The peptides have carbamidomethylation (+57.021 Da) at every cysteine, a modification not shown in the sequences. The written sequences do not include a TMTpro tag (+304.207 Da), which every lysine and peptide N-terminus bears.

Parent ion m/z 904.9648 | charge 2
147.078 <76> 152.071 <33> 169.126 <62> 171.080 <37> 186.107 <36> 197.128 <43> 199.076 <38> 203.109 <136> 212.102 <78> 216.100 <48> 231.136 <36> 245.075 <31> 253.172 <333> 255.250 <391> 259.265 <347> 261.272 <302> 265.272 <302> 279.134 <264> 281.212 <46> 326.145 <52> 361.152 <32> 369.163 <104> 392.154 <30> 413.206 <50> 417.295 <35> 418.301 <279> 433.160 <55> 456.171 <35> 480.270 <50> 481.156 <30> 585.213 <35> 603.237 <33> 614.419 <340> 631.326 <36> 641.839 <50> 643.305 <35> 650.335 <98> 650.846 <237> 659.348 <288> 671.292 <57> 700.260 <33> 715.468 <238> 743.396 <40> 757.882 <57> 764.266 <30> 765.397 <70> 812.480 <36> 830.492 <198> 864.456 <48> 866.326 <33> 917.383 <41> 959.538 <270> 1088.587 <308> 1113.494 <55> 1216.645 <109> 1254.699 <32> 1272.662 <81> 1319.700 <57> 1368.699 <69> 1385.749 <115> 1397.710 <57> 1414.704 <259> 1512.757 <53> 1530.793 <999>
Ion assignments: {"y2 +PY": 279.134, "b1 +I": 418.301, "b3 +PV": 614.419, "b4 +T": 715.468, "b5 +D": 830.492, "b6 +E": 959.538, "b7 +E": 1088.587, "b8 +Q": 1216.645, "b11 +TNV": 1530.793, "b5-H2O": 812.480, "b10-NH3": 1414.704, "b11-H2O": 1512.757, "internal PV": 197.128, "internal TN": 216.100, "internal DE": 245.075, "internal PVTD": 413.206, "internal PVTDEE": 671.292}
Best candidate: IPVTDEEQTNVPY, probability 99%
Molecular formula: C74[13C]7H126N16[15N]2O28
Precursor error: -0.8 ppm
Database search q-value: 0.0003
Peptide ends: one end was not made by the enzyme
Residues whose order the peaks leave open: P2-V3, T9-V11, P12-Y13

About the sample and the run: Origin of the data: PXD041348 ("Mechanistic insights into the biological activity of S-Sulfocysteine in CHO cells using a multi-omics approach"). Source species: Cricetulus griseus. Proteins were subjected to digestion with trypsin. The instrument in this experiment was timsTOF Pro.